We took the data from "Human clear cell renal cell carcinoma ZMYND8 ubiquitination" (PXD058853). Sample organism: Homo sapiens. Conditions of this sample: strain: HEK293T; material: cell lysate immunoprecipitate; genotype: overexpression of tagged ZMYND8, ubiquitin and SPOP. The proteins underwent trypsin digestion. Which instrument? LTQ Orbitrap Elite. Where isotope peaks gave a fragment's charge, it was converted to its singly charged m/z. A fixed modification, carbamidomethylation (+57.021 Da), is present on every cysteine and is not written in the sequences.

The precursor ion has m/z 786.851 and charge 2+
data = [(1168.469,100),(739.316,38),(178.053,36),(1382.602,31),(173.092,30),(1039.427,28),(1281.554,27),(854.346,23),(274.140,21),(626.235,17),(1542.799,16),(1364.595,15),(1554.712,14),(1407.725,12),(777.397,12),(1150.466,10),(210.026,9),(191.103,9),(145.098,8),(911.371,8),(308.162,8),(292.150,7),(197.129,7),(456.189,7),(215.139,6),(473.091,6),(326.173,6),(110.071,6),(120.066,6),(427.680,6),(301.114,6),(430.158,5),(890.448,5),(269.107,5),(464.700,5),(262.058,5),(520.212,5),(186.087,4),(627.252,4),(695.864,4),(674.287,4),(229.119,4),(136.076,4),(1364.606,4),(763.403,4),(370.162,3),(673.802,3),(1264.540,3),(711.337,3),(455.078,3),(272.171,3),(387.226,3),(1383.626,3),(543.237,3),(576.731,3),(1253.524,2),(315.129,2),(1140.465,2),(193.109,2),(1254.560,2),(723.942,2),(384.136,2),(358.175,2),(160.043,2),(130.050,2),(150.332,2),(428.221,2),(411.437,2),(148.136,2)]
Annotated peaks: y1 +T 120.066 | y2 +A 191.103 | y3 +T 292.150 | b2 +HM 269.107 | b3 +D 384.136 | b6 +GGQ 626.235 | b7 +I 739.316 | b7++ 370.162 | b8 +D 854.346 | b8++ 427.680 | b9 +G 911.371 | b9++ 456.189 | b10 +Q 1039.427 | b10++ 520.212 | b11 +E 1168.469 | b12 +I 1281.554 | b13 +T 1382.602 | y2-H2O 173.092 | y3-H2O 274.140 | y4-H2O 387.226 | b11-H2O 1150.466 | b13-H2O 1364.595 | internal GQ 186.087 | internal IT-H2O 197.129 | internal IT 215.139 | internal ID 229.119 | internal DGQ 301.114 | internal GQE 315.129 | internal DGQE 430.158 | immonium H 110.071
ID: HMDGGQIDGQEITAT, 99%
PTMs: none; Chemical formula: C63H101N19O26S; Calculated monoisotopic mass: 1571.6886 Da; Cleavages seen: 11 of 14; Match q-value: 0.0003; Source protein: RNA-binding protein with serine-rich domain 1 (RNPS1, Q15287); Residues: 222-236; Species: Homo sapiens; Precursor neutral mass: 1571.687 Da; Stretches of unproven order: H1-M2, G4-Q6